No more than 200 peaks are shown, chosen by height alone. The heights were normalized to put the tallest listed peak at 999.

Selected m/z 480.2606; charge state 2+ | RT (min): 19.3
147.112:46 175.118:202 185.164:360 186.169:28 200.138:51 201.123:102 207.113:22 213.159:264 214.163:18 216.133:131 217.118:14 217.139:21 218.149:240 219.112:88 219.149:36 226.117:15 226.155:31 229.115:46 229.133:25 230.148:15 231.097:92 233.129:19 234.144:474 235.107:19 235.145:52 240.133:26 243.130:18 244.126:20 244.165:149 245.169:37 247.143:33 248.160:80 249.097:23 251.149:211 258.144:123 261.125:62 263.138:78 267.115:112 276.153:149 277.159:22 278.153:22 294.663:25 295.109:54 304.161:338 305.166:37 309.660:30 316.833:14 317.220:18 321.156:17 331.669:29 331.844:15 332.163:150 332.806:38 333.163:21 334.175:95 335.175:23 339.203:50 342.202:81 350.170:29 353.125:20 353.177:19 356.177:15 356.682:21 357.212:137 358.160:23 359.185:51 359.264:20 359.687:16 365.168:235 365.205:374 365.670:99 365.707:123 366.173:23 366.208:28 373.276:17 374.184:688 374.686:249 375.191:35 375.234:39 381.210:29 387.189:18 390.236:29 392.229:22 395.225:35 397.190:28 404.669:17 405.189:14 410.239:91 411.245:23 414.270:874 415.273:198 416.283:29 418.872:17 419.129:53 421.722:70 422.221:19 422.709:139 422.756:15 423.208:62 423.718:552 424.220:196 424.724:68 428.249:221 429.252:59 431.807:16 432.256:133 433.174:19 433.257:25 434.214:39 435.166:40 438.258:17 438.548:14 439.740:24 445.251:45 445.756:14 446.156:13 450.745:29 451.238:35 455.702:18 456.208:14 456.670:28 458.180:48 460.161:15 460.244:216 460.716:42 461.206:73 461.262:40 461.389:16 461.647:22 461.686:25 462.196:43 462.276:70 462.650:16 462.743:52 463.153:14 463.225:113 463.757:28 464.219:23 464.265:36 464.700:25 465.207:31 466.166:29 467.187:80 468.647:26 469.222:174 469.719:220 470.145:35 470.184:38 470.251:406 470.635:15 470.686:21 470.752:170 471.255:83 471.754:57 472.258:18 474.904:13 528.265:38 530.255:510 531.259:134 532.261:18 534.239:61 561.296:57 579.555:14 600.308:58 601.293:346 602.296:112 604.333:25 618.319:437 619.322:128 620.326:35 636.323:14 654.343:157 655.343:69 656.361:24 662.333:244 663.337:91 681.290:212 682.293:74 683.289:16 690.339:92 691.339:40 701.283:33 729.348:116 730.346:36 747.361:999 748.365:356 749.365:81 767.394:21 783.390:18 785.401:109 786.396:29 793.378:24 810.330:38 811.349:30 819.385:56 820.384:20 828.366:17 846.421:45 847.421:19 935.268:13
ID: IVEGEKER - secure, 99%
Modified residues: none
Molecular formula: C40H70N12O15
Bond coverage: 7 of 7
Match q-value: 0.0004
Measured neutral mass: 958.507 Da
Marked peaks: y1 +R = 175.118, y2 +E = 304.161, y3 +K = 432.256, y4 +E = 561.296, y5 +G = 618.319, y5^2+ = 309.660, y6 +E = 747.361, y6^2+ = 374.184, y7 +V = 846.421, y7^2+ = 423.718, b2 +IV = 213.159, b3 +E = 342.202, b5 +GE = 528.265, b6 +K = 656.361, b7 +E = 785.401, y5-18 = 600.308, y5-17 = 601.293, y6-18 = 729.348, b4-18 = 381.210, b7-18 = 767.394, a2 = 185.164, int(EKE) = 387.189, a2 iso1 = 186.169, b2 iso1 = 214.163, y2 iso1 = 305.166, y6^2+ iso1 = 374.686, y6^2+ iso2 = 375.191, y7^2+ iso1 = 424.220, y7^2+ iso2 = 424.724, y3 iso1 = 433.257, y5-17 iso1 = 602.296, y5 iso1 = 619.322, y5 iso2 = 620.326, y6-18 iso1 = 730.346, y6 iso1 = 748.365, y6 iso2 = 749.365, y7 iso1 = 847.421

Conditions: The protease used was trypsin. Measured on LTQ Orbitrap Velos (CID).